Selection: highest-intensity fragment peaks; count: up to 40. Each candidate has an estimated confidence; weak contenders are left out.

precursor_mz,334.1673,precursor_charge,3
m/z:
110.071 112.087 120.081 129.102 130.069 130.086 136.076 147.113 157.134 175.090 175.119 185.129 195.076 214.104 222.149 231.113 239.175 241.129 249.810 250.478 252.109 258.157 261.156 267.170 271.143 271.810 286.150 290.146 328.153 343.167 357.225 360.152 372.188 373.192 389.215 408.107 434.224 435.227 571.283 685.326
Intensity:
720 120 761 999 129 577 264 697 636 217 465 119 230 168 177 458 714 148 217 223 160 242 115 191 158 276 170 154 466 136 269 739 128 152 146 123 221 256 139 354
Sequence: MAINHTGEK
Match confidence: confident, 99%
Modifications: none | Molecular formula: C41H69N13O14S | Intensity explained: 35% | Protein: Serine-protein kinase ATM (ATM, Q13315) | Location: 1657-1665 | Protein's organism: Homo sapiens | Residues the ladder does not order: A2-I3, T6-E8
Fragment ions: immonium H = 110.071; y1-18 = 129.102; y2-17^2+ = 130.069; y1-17 = 130.086; y1 = 147.113; a2 = 175.090; y6^2+ = 343.167; y4 = 434.224; y8^2+ = 435.227; y5 = 571.283; y6 = 685.326

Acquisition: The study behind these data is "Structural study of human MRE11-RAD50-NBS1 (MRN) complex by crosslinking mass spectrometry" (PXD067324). The material is from Homo sapiens. Sample conditions: material: purified recombinant MRN complex with ATM and DNA; strain: Expi293F (expression host); treatment: BS3 crosslinking with 80 bp dsDNA, ATP and ATM; extract: in-gel trypsin digest. Proteolytic enzyme: trypsin. The data come from Orbitrap Exploris 480. Fragment peaks have been charge-reduced to 1+ wherever their charge could be determined.